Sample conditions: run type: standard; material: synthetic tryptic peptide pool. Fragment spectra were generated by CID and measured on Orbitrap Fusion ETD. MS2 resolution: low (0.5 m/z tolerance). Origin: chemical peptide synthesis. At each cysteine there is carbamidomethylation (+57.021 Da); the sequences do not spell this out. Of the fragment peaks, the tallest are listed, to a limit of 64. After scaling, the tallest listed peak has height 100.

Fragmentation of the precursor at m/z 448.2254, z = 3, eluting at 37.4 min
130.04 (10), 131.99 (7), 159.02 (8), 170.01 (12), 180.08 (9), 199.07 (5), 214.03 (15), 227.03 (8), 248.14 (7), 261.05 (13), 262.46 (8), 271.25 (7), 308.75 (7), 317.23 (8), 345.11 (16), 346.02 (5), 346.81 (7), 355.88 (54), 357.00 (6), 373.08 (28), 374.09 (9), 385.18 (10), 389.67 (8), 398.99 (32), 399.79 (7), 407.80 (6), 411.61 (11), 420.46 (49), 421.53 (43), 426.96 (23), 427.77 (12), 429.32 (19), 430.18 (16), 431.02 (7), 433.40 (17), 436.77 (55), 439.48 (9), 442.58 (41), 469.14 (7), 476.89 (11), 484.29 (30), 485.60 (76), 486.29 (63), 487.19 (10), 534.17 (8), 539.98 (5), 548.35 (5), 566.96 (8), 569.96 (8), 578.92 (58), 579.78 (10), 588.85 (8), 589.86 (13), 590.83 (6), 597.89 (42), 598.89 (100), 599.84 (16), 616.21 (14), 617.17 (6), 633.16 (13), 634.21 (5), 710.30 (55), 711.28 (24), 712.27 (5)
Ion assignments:
- 248.14: y2 +TK
- 385.18: y3 +H
- 484.29: y4 +V
- 710.30: y6 +PE
- 355.88: y6 2+
- 429.32: y7 2+ +M(+15.99)
- 485.60: y8 2+ +L
- 578.92: y9 2+ +W
- 373.08: b2 +WW
- 633.16: b4 +LM(+15.99)
- 548.35: b8 2+
- 598.89: b9 2+ +T
- 130.04: y1-NH3
- 589.86: b9-H2O 2+
- 345.11: a2
- 442.58: precursor-H2O 3+
- 374.09: b2 iso1
- 634.21: b4 iso1
- 711.28: y6 iso1
Candidate: WWLM(+15.99)PEVHTK
Reliability: 99%
Other candidates: nothing close
Modifications: oxidation on M4
Calculated mass: 1341.6540 Da
Precursor error: +0.3 ppm
Matched intensity: 47%
Bond coverage: 8 of 9
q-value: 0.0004
Measured neutral mass: 1341.654 Da
Stretches of unproven order: P5-E6